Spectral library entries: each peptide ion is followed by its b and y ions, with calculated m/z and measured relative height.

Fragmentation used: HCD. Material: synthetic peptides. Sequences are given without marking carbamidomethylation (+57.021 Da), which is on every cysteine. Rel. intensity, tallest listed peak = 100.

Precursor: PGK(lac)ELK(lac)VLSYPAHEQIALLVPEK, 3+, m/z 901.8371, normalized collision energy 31
* (1907.064 : 1) [y17]
* (1607.879 : 5) [y14]
* (1444.816 : 6) [y13]
* (1347.763 : 2) [y12]
* (1276.726 : 2) [y11]
* (1259.688 : 3) [b10]
* (1139.667 : 5) [y10]
* (1116.617 : 4) [b19^2]
* (1110.635 : 2) [y19^2]
* (1096.625 : 1) [b9]
* (1060.075 : 7) [b18^2]
* (1009.593 : 6) [b8]
* (1003.533 : 19) [b17^2]
* (968.015 : 7) [b16^2]
* (954.035 : 5) [y17^2]
* (911.473 : 3) [b15^2]
* (904.501 : 8) [y16^2]
* (896.509 : 8) [b7]
* (882.566 : 2) [y8]
* (847.959 : 6) [y15^2]
* (847.443 : 4) [b14^2]
* (804.443 : 9) [y14^2]
* (797.440 : 10) [b6]
* (722.912 : 6) [y13^2]
* (714.393 : 2) [b12^2]
* (698.445 : 1) [y6]
* (638.867 : 4) [y11^2]
* (630.348 : 1) [b10^2]
* (597.324 : 13) [b5]
* (585.361 : 3) [y5]
* (570.337 : 2) [y10^2]
* (548.816 : 3) [b9^2]
* (505.300 : 2) [b8^2]
* (484.240 : 24) [b4]
* (472.277 : 19) [y4]
* (385.245 : 4) [y7^2]
* (373.208 : 100) [y3]
* (355.198 : 23) [b3]
* (299.166 : 1) [b5^2]
* (276.155 : 7) [y2]
* (187.108 : 1) [y3^2]
* (155.081 : 9) [b2]
* (147.113 : 24) [y1]

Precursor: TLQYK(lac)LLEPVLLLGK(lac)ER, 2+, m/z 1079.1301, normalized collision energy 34
* (1815.063 : 7) [y14]
* (1653.983 : 5) [b14]
* (1651.999 : 12) [y13]
* (1451.883 : 34) [y12]
* (1338.799 : 38) [y11]
* (1225.715 : 44) [y10]
* (1096.672 : 100) [y9]
* (999.620 : 3) [y8]
* (900.551 : 7) [y7]
* (819.461 : 6) [b6]
* (787.467 : 7) [y6]
* (706.377 : 4) [b5]
* (674.383 : 9) [y5]
* (561.299 : 14) [y4]
* (506.261 : 8) [b4]
* (504.278 : 2) [y3]
* (343.198 : 15) [b3]
* (304.162 : 2) [y2]
* (215.139 : 10) [b2]
* (175.119 : 9) [y1]

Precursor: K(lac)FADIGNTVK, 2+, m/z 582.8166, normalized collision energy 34
* (964.510 : 69) [y9]
* (817.441 : 100) [y8]
* (746.404 : 32) [y7]
* (704.361 : 4) [b6]
* (647.340 : 2) [b5]
* (631.377 : 42) [y6]
* (534.256 : 11) [b4]
* (518.293 : 25) [y5]
* (461.272 : 5) [y4]
* (419.229 : 24) [b3]
* (348.192 : 22) [b2]
* (347.229 : 17) [y3]
* (246.181 : 7) [y2]
* (147.113 : 25) [y1]

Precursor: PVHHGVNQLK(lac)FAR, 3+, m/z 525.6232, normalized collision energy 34
* (1241.675 : 4) [y10]
* (1104.616 : 12) [y9]
* (1047.595 : 3) [y8]
* (982.522 : 8) [b9]
* (948.526 : 15) [y7]
* (869.438 : 16) [b8]
* (834.483 : 12) [y6]
* (741.379 : 17) [b7]
* (739.405 : 2) [y12^2]
* (706.425 : 44) [y5]
* (689.871 : 4) [y11^2]
* (627.336 : 14) [b6]
* (621.341 : 12) [y10^2]
* (593.341 : 100) [y4]
* (528.268 : 11) [b5]
* (524.301 : 1) [y8^2]
* (491.764 : 3) [b9^2]
* (471.246 : 8) [b4]
* (435.222 : 27) [b8^2]
* (393.224 : 52) [y3]
* (371.193 : 18) [b7^2]
* (353.716 : 3) [y5^2]
* (334.187 : 10) [b3]
* (314.172 : 8) [b6^2]
* (297.174 : 4) [y4^2]
* (264.638 : 15) [b5^2]
* (246.156 : 15) [y2]
* (236.127 : 2) [b4^2]
* (197.128 : 10) [b2]
* (197.116 : 1) [y3^2]
* (175.119 : 36) [y1]

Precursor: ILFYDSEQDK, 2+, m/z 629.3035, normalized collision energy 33
* (1144.516 : 12) [y9]
* (1031.432 : 77) [y8]
* (884.363 : 49) [y7]
* (721.300 : 31) [y6]
* (606.273 : 26) [y5]
* (519.241 : 6) [y4]
* (390.198 : 8) [y3]
* (374.244 : 4) [b3]
* (262.140 : 7) [y2]
* (227.175 : 100) [b2]
* (147.113 : 24) [y1]

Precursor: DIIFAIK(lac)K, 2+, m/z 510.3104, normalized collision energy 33
* (791.503 : 49) [y6]
* (678.419 : 100) [y5]
* (531.350 : 60) [y4]
* (460.313 : 31) [y3]
* (347.229 : 84) [y2]
* (342.202 : 16) [b3]
* (229.118 : 76) [b2]
* (147.113 : 12) [y1]

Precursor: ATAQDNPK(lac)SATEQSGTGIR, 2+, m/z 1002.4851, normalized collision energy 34
* (1632.782 : 17) [y15]
* (1517.755 : 17) [y14]
* (1403.713 : 100) [y13]
* (1306.660 : 20) [y12]
* (1106.544 : 68) [y11]
* (1019.512 : 31) [y10]
* (948.474 : 26) [y9]
* (847.427 : 11) [y8]
* (718.384 : 19) [y7]
* (702.360 : 20) [y13^2]
* (601.258 : 6) [b6]
* (590.326 : 13) [y6]
* (503.294 : 8) [y5]
* (487.215 : 5) [b5]
* (372.188 : 4) [b4]
* (345.224 : 6) [y3]
* (175.119 : 10) [y1]
* (173.092 : 8) [b2]

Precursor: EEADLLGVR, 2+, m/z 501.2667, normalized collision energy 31
* (872.484 : 2) [y8]
* (743.441 : 35) [y7]
* (672.404 : 27) [y6]
* (671.325 : 1) [b6]
* (558.241 : 2) [b5]
* (557.377 : 33) [y5]
* (445.157 : 1) [b4]
* (444.293 : 51) [y4]
* (331.209 : 100) [y3]
* (330.130 : 1) [b3]
* (279.192 : 2) [y5^2]
* (274.187 : 3) [y2]
* (259.092 : 12) [b2]
* (175.119 : 39) [y1]

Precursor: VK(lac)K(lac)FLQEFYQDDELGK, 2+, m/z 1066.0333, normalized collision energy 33
* (1831.875 : 10) [y14]
* (1631.759 : 24) [y13]
* (1484.690 : 31) [y12]
* (1371.606 : 21) [y11]
* (1243.548 : 35) [y10]
* (1114.505 : 33) [y9]
* (967.437 : 37) [y8]
* (804.373 : 26) [y7]
* (760.460 : 9) [b5]
* (676.315 : 21) [y6]
* (647.376 : 13) [b4]
* (561.288 : 24) [y5]
* (500.308 : 82) [b3]
* (446.261 : 10) [y4]
* (317.218 : 37) [y3]
* (300.192 : 100) [b2]
* (204.134 : 38) [y2]
* (147.113 : 22) [y1]

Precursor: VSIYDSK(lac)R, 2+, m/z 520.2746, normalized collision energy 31
* (940.473 : 42) [y7]
* (853.441 : 43) [y6]
* (740.357 : 100) [y5]
* (665.314 : 1) [b6]
* (577.294 : 52) [y4]
* (470.740 : 2) [y7^2]
* (463.255 : 9) [b4]
* (462.267 : 26) [y3]
* (427.224 : 6) [y6^2]
* (375.235 : 4) [y2]
* (370.682 : 7) [y5^2]
* (300.192 : 4) [b3]
* (187.108 : 30) [b2]
* (175.119 : 23) [y1]

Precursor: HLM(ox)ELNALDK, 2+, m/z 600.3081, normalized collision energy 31
* (1062.550 : 11) [y9]
* (1053.503 : 18) [b9]
* (949.466 : 18) [y8]
* (938.476 : 11) [b8]
* (825.392 : 22) [b7]
* (802.430 : 13) [y7]
* (754.355 : 14) [b6]
* (673.388 : 10) [y6]
* (640.312 : 10) [b5]
* (560.304 : 10) [y5]
* (531.779 : 9) [y9^2]
* (527.228 : 20) [b4]
* (475.237 : 4) [y8^2]
* (446.261 : 15) [y4]
* (413.200 : 13) [b7^2]
* (377.681 : 2) [b6^2]
* (375.224 : 21) [y3]
* (320.660 : 3) [b5^2]
* (262.140 : 53) [y2]
* (251.150 : 100) [b2]
* (147.113 : 72) [y1]

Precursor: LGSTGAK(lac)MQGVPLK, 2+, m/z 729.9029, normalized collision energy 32
* (1345.714 : 4) [y13]
* (1288.693 : 3) [y12]
* (1201.661 : 5) [y11]
* (1199.609 : 1) [b12]
* (1100.613 : 20) [y10]
* (1043.592 : 6) [y9]
* (1003.488 : 2) [b10]
* (972.555 : 16) [y8]
* (946.466 : 1) [b9]
* (818.408 : 1) [b8]
* (772.439 : 24) [y7]
* (644.850 : 1) [y12^2]
* (641.398 : 8) [y6]
* (601.334 : 2) [y11^2]
* (522.299 : 1) [y9^2]
* (513.340 : 13) [y5]
* (502.247 : 2) [b10^2]
* (486.781 : 4) [y8^2]
* (456.318 : 4) [y4]
* (359.193 : 1) [b4]
* (357.250 : 100) [y3]
* (344.187 : 1) [b7^2]
* (260.197 : 8) [y2]
* (258.145 : 7) [b3]
* (171.113 : 18) [b2]
* (147.113 : 28) [y1]

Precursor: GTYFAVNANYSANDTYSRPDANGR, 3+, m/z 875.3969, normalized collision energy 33
* (1152.025 : 23) [y21^2]
* (1078.491 : 99) [y20^2]
* (1042.973 : 71) [y19^2]
* (993.438 : 100) [y18^2]
* (936.417 : 74) [y17^2]
* (900.898 : 58) [y16^2]
* (843.877 : 56) [y15^2]
* (762.345 : 49) [y14^2]
* (718.829 : 24) [y13^2]
* (629.300 : 23) [y6]
* (568.776 : 83) [y10^2]
* (417.220 : 89) [y4]
* (322.140 : 24) [b3]
* (175.119 : 33) [y1]